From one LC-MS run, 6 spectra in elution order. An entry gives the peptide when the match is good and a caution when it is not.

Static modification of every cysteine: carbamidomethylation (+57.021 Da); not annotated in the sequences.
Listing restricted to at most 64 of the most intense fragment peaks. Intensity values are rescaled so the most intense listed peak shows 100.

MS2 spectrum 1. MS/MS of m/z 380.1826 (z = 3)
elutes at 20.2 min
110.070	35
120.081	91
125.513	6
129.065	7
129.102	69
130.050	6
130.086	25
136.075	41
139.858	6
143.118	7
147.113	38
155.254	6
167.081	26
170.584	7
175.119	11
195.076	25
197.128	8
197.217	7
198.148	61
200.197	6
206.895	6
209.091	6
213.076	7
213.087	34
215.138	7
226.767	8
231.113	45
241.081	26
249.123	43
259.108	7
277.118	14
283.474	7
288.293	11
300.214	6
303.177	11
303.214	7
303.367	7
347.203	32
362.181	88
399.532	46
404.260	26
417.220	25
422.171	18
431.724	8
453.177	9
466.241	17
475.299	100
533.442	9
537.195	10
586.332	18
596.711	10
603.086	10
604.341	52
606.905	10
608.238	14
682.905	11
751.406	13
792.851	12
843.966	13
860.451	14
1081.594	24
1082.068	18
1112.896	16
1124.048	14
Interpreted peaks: y1+ = 147.11; y2+ = 303.21; y3+ = 404.26; y4+ = 475.30; y5+ = 604.34; y6+ = 751.41; y1-H2O+ = 129.10; y1-NH3+ = 130.09; y5-H2O+ = 586.33; y7-H2O++ = 431.72; b2-H2O+ = 241.08; imm. F = 120.08
Call: EEEFEATRK
Estimated confidence: confident, 99%

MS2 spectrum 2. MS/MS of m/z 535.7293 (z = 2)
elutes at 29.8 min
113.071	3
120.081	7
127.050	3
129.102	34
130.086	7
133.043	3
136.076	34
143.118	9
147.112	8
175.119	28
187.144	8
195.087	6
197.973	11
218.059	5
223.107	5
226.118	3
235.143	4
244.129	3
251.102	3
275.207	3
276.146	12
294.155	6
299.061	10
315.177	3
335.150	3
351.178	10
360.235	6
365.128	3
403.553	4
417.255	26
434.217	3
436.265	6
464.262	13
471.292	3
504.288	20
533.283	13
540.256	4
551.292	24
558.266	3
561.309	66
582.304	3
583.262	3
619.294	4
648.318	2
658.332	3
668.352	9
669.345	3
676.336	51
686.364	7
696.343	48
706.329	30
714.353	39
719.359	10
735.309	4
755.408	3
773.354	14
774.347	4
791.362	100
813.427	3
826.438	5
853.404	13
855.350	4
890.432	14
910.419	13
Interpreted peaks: y1+ = 175.12; y2+ = 335.15; y3+ = 434.22; y5+ = 619.29; y6+ = 706.33; y7+ = 853.40; y8+ = 910.42; b2+ = 218.06; b3+ = 365.13; a1+ = 133.04; imm. F = 120.08
Call: CGFSNAVCR
Estimated confidence: probable, 90%
Probably mixed in: GVHGLSYVDDGSGGKR [z=3] - b3+ = 294.16; b4+ = 351.18; y3+ = 360.24; y4+ = 417.26; b5+ = 464.26; y5+ = 504.29; b6+ = 551.29; y6+ = 561.31; y7+ = 676.34; b7+ = 714.35; y8+ = 791.36; b8+ = 813.43; y9+ = 890.43

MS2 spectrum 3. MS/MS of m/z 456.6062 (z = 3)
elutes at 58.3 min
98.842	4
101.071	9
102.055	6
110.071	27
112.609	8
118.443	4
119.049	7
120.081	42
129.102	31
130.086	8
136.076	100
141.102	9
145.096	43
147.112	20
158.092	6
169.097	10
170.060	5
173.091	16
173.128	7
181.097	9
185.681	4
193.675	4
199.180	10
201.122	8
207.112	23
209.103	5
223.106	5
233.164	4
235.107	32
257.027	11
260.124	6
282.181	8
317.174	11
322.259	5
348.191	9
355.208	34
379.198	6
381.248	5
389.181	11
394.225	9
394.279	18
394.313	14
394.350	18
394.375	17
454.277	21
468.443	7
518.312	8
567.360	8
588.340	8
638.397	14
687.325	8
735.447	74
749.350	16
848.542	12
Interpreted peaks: y1+ = 147.11; y3+ = 355.21; y4+ = 454.28; y5+ = 567.36; y6+ = 638.40; y7+ = 735.45; y8+ = 848.54; b2+ = 173.09; b3+ = 260.12; y1-H2O+ = 129.10; y1-NH3+ = 130.09; y2-NH3+ = 201.12; b4-H2O+ = 389.18; a2+ = 145.10; internal PA-CO = 141.10; internal PA = 169.10; internal SF-CO = 207.11; internal HA = 209.10; internal SF = 235.11; internal LPA = 282.18; internal SFL = 348.19; internal PAIV = 381.25; imm. H = 110.07; imm. F = 120.08
Call: TASFLLPAIVHAK
Estimated confidence: confident, 99%

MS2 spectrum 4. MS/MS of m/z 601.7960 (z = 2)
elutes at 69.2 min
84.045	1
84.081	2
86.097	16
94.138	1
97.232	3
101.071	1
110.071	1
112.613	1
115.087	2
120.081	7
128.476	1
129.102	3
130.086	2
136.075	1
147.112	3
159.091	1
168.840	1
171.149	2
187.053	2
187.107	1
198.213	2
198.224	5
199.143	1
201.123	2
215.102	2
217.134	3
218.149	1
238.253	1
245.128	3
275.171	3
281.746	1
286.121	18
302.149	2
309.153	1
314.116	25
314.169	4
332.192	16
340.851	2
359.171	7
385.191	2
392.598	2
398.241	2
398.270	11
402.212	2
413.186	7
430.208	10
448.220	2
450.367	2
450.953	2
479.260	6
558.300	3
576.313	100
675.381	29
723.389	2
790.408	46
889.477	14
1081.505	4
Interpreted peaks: y1+ = 147.11; y2+ = 275.17; y7+ = 790.41; b3+ = 413.19; y1-H2O+ = 129.10; y1-NH3+ = 130.09; a1+ = 101.07; a3+ = 385.19; imm. E-H2O = 84.05; imm. K-NH3 = 84.08; imm. H = 110.07; imm. F = 120.08
Call: QHFDVAETQK
Estimated confidence: possible, 50%

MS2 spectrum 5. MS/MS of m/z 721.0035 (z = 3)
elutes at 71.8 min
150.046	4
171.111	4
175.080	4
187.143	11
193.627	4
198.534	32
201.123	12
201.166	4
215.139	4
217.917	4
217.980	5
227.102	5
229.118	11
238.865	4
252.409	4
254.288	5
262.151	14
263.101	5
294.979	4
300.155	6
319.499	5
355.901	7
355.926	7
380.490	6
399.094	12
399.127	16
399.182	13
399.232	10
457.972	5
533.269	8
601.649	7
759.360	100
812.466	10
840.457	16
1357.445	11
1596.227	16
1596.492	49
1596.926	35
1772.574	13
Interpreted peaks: y2+ = 262.15; y5+ = 533.27; y7+ = 759.36; b2+ = 229.12; b3+ = 300.16; a2+ = 201.12
Call: DLASVSESEWNALPEVGDSR
Estimated confidence: probable, 90%

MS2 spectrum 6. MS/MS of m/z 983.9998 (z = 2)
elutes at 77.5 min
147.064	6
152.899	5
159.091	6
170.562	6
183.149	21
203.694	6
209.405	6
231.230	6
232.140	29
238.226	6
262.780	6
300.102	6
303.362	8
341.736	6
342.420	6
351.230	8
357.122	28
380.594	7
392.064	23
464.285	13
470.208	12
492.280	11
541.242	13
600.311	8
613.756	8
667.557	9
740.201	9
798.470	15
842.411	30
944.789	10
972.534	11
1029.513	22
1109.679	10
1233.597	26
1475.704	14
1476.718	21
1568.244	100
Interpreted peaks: y2+ = 232.14; y6+ = 600.31; y9+ = 842.41; b5+ = 492.28; a5+ = 464.29
Call: [Gln->pyro-Glu]-QGLPISGVGFSVGGQGPVDGR
Estimated confidence: possible, 60%

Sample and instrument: The sample analysed here came from Schistosoma mansoni. Experimental condition: material: esophageal fragment of adult worm; time: adult, 45 days after mouse infection. Enzyme: trypsin. Instrument: Q Exactive HF.